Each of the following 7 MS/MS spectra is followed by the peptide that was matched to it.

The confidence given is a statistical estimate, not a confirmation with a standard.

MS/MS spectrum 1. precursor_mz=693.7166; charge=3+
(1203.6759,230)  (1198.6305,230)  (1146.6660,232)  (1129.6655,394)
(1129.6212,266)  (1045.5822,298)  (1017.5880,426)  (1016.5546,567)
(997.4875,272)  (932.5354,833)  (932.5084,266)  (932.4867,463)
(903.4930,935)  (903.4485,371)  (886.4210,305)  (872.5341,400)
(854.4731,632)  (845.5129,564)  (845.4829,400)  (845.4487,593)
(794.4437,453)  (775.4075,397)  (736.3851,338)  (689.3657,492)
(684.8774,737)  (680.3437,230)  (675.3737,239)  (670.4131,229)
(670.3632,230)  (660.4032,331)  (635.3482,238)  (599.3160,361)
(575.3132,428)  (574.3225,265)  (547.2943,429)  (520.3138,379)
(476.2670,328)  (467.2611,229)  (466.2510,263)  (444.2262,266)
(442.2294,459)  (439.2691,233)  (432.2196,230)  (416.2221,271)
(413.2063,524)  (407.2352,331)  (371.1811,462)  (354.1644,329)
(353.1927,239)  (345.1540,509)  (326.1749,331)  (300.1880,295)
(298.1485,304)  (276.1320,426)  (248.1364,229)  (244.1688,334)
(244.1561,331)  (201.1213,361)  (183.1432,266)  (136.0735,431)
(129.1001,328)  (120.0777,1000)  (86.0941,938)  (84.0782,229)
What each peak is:
| m/z | ion |
|---|---|
| 86.0941 | immonium L/I |
| 136.0735 | immonium Y |
| 244.1688 | y2 |
| 248.1364 | a2 |
| 276.1320 | b2 |
| 326.1749 | PLD internal |
| 345.1540 | b3-H2O |
| 407.2352 | y3 |
| 413.2063 | SPLD internal |
| 444.2262 | b4-H2O |
| 520.3138 | y4 |
| 575.3132 | b5 |
| 635.3482 | y5 |
| 845.4829 | y7 |
| 932.5084 | y8 |
| 1016.5546 | b10-H2O |
| 1045.5822 | y9 |
| 1129.6212 | b11-H2O |
| 1203.6759 | y11 |
Rank 1: FQSVIITSGTLSPLDIYPK
Confidence in the match: 99%
Calculated monoisotopic mass: 2078.1300 Da | Bonds covered: 10 of 18 | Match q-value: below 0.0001 | Residues whose order the peaks leave open: F1-Q2, S3-I5, I6-S8, G9-T10, P13-L14, P18-K19

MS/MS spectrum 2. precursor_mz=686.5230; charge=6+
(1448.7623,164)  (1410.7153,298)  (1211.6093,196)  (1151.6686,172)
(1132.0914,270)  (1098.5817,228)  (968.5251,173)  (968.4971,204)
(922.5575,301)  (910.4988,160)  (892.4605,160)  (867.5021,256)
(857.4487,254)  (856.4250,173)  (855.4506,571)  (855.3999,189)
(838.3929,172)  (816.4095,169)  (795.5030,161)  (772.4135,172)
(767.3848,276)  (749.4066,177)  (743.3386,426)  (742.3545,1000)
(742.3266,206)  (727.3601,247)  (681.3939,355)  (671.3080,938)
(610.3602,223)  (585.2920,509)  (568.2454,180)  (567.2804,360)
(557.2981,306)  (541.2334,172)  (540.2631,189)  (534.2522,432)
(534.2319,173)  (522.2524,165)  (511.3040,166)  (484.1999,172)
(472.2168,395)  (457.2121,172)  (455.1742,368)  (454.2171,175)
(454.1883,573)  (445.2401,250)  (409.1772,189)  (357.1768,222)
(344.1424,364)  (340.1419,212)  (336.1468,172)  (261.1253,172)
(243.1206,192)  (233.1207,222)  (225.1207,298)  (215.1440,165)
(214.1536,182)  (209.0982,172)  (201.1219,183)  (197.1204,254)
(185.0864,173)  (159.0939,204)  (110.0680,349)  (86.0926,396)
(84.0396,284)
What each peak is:
| m/z | ion |
|---|---|
| 214.1536 | a2 |
| 225.1207 | b2-NH3 |
| 357.1768 | b3 |
| 454.1883 | b4-H2O |
| 455.1742 | b4-NH3 |
| 472.2168 | b4 |
| 534.2522 | y4 |
| 557.2981 | a5 |
| 567.2804 | b5-H2O |
| 585.2920 | b5 |
| 671.3080 | y5 |
| 742.3545 | y6 |
| 767.3848 | b7-H2O |
| 838.3929 | y7-NH3 |
| 855.4506 | y7 |
| 892.4605 | y15²⁺ |
| 968.4971 | y8 |
| 1211.6093 | y10 |
| 1410.7153 | y12 |
| 1448.7623 | b14-NH3 |
Rank 1: QIDDILSVASVRPAVLQVEC(cam)HPYLAQNELIAHC(cam)QAR
Confidence in the match: 90%
Calculated monoisotopic mass: 4113.0888 Da | Bonds covered: 11 of 35 | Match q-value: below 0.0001 | Residues whose order the peaks leave open: Q1-D3, L6-H21, P22-L24, A25-Q26, N27-E28, C33-R36

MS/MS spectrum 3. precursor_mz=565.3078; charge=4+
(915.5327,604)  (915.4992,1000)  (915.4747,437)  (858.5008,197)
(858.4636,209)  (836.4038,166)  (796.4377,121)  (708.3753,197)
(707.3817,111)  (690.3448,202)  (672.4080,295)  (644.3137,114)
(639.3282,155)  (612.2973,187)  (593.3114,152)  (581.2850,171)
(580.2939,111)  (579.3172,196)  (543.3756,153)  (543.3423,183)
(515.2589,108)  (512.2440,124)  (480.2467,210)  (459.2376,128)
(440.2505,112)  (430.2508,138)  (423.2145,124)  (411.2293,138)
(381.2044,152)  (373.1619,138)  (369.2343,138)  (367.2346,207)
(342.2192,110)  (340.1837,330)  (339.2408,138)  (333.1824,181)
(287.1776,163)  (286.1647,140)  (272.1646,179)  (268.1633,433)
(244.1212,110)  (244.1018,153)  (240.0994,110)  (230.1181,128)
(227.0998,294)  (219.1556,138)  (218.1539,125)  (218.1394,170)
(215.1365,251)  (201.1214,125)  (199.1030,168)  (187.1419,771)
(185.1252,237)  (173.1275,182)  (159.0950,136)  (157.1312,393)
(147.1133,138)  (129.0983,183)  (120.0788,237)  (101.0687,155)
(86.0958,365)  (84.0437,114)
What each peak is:
| m/z | ion |
|---|---|
| 84.0437 | immonium E-H2O |
| 86.0958 | immonium L/I |
| 120.0788 | immonium F |
| 147.1133 | y1 |
| 187.1419 | y3²⁺ |
| 215.1365 | b2 |
| 381.2044 | y7²⁺ |
| 858.4636 | y15²⁺ |
| 915.4747 | y16²⁺ |
Rank 1: ITITNFC(cam)LGKHLVSEGDLLK
Confidence in the match: 90%
Calculated monoisotopic mass: 2257.2140 Da | Bonds covered: 6 of 19 | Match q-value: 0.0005 | Residues whose order the peaks leave open: I1-T2, I3-T4, F6-V13, S14-D17

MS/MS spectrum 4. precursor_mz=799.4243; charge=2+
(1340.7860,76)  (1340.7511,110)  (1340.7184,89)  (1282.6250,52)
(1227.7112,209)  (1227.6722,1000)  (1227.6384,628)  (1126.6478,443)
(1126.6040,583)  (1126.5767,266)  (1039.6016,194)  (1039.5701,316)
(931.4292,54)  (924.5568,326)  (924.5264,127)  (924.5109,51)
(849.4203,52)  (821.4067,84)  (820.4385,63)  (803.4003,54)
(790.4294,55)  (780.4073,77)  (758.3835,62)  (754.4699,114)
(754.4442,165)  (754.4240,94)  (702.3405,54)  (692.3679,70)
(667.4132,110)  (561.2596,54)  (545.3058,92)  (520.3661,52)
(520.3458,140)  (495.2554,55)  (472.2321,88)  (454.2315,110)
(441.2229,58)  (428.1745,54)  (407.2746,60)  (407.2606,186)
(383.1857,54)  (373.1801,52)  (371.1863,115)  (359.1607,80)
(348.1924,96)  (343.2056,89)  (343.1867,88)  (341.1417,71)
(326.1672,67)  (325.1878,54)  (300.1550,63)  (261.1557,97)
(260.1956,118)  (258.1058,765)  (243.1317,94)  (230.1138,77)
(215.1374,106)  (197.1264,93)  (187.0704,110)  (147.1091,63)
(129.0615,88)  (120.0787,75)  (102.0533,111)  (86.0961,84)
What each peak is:
| m/z | ion |
|---|---|
| 86.0961 | immonium L/I |
| 102.0533 | immonium E |
| 120.0787 | immonium F |
| 147.1091 | y1 |
| 187.0704 | GE internal |
| 197.1264 | IT-H2O internal |
| 215.1374 | IT internal |
| 230.1138 | a3 |
| 243.1317 | EI internal |
| 258.1058 | b3 |
| 260.1956 | y2 |
| 261.1557 | FL internal |
| 300.1550 | GEI internal |
| 371.1863 | b4 |
| 407.2606 | y3 |
| 454.2315 | b5-H2O |
| 472.2321 | b5 |
| 495.2554 | SFLF internal |
| 520.3458 | y4 |
| 667.4132 | y5 |
| 754.4442 | y6 |
| 790.4294 | p-H2O²⁺ |
| 924.5568 | y8 |
| 931.4292 | b10 |
| 1039.5701 | y9 |
| 1126.6040 | y10 |
| 1227.6722 | y11 |
| 1340.7511 | y12 |
Rank 1: AGEITSDGLSFLFLK
Confidence in the match: 99%
Calculated monoisotopic mass: 1596.8399 Da | Bonds covered: 11 of 14 | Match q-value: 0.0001 | Residues whose order the peaks leave open: A1-E3, G8-L9

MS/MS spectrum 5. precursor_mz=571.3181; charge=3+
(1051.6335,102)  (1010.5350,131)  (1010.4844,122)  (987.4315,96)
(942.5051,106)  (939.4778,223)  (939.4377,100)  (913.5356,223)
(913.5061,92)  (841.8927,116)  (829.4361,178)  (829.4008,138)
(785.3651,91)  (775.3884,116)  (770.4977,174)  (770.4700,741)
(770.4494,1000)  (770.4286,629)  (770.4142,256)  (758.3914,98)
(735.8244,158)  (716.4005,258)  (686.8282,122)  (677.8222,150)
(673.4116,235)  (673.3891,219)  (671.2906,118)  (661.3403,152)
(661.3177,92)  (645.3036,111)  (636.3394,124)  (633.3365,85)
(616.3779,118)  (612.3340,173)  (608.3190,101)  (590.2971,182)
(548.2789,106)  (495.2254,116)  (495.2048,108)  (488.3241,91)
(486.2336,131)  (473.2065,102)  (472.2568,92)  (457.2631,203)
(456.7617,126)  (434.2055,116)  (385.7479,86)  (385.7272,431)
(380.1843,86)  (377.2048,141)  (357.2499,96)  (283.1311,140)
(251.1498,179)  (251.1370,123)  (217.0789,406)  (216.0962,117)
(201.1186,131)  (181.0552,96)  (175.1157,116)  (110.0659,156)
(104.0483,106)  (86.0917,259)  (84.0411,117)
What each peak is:
| m/z | ion |
|---|---|
| 175.1157 | y1 |
| 216.0962 | b3 |
| 385.7272 | y7²⁺ |
| 434.2055 | b5 |
| 473.2065 | b6-H2O |
| 488.3241 | y4 |
| 590.2971 | b7 |
| 616.3779 | y5 |
| 633.3365 | a8 |
| 661.3403 | b8 |
| 673.3891 | y6 |
| 758.3914 | b9 |
| 770.4494 | y7 |
| 829.4361 | b10 |
| 942.5051 | b11 |
| 1051.6335 | y10 |
Rank 1: SGAAFGVAPALPGQVTIR
Confidence in the match: 99%
Calculated monoisotopic mass: 1710.9417 Da | Bonds covered: 11 of 17 | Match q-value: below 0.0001 | Residues whose order the peaks leave open: S1-A3, A4-F5, G6-V7, V15-I17

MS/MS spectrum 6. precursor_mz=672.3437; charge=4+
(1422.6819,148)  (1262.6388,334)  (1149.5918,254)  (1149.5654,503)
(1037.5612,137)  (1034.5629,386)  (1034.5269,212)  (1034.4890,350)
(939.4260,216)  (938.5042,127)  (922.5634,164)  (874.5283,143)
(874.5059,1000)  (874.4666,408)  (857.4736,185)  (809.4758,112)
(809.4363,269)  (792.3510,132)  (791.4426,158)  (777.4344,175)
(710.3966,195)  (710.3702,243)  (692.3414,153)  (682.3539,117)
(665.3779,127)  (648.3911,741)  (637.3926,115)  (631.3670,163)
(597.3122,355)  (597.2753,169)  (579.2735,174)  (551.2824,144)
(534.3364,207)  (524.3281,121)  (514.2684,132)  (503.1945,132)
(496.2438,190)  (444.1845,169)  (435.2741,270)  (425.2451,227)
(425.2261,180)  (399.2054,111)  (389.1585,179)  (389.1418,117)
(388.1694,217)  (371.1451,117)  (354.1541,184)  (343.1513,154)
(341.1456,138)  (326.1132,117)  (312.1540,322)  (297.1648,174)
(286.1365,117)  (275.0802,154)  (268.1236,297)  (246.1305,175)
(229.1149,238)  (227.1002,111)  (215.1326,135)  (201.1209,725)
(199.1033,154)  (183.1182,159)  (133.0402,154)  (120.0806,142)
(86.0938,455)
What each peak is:
| m/z | ion |
|---|---|
| 86.0938 | immonium L/I |
| 120.0806 | immonium F |
| 201.1209 | a2 |
| 229.1149 | b2 |
| 341.1456 | PEN internal |
| 388.1694 | INC(cam) internal |
| 425.2451 | PVDL internal |
| 435.2741 | y3 |
| 496.2438 | b5-H2O |
| 503.1945 | NC(cam)LD internal |
| 534.3364 | y4 |
| 631.3670 | y5-NH3 |
| 637.3926 | PVDLVI internal |
| 648.3911 | y5 |
| 710.3702 | b7 |
| 777.4344 | y6 |
| 857.4736 | y7-NH3 |
| 874.4666 | y7 |
| 938.5042 | b9 |
| 1034.5269 | y8 |
| 1037.5612 | b10 |
| 1149.5654 | y9 |
| 1262.6388 | y10 |
| 1422.6819 | y11 |
Rank 1: DLPTSPVDLVINC(cam)LDC(cam)PENVFLR
Confidence in the match: 90%
Calculated monoisotopic mass: 2685.3142 Da | Bonds covered: 13 of 22 | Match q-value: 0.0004 | Residues whose order the peaks leave open: D1-L2, P3-V7, D8-L9, I11-N12, F21-R23

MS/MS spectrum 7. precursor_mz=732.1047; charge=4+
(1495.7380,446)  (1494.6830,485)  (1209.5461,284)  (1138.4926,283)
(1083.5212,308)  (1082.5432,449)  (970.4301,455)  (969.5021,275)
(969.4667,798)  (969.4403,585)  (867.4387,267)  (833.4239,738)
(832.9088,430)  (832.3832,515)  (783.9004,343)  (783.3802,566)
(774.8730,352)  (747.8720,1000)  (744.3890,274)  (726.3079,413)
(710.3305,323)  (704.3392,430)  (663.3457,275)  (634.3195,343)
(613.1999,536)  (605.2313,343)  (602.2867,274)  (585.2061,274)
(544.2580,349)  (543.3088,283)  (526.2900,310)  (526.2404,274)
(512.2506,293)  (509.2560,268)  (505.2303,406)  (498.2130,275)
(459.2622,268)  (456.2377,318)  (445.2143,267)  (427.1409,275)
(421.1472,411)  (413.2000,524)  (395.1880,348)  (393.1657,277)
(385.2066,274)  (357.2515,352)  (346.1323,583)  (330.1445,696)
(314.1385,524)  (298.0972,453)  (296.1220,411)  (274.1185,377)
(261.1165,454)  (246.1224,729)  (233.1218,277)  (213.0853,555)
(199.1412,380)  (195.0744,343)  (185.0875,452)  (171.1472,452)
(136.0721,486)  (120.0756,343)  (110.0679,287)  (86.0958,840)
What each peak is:
| m/z | ion |
|---|---|
| 86.0958 | immonium L/I |
| 110.0679 | immonium H |
| 136.0721 | immonium Y |
| 171.1472 | a2 |
| 199.1412 | b2 |
| 357.2515 | y3 |
| 413.2000 | PDTV internal |
| 526.2404 | b5-H2O |
| 526.2900 | y5-NH3 |
| 543.3088 | y5 |
| 544.2580 | b5 |
| 605.2313 | PSPYC(cam) internal |
| 663.3457 | PDTVIH internal |
| 704.3392 | PYC(cam)IVA internal |
| 710.3305 | b7-H2O |
| 747.8720 | y13²⁺ |
| 774.8730 | y14-NH3²⁺ |
| 783.3802 | y14²⁺ |
| 832.3832 | y7 |
| 832.9088 | y15²⁺ |
| 969.4403 | y8 |
| 969.4667 | y17²⁺ |
| 970.4301 | b9-H2O |
| 1082.5432 | y9 |
Rank 1: VVETDPSPYC(cam)IVAPDTVIHC(cam)EGEPIK
Confidence in the match: 90%
Calculated monoisotopic mass: 2924.3936 Da | Bonds covered: 11 of 25 | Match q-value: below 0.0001 | Residues whose order the peaks leave open: E3-D5, P6-Y9, C10-I11, P14-V17, C20-E21, G22-E23, P24-K26

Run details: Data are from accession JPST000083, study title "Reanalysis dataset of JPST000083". Sampled organism(s): Homo sapiens. Peptides were produced with trypsin as the protease. Instrument: TripleTOF 5600.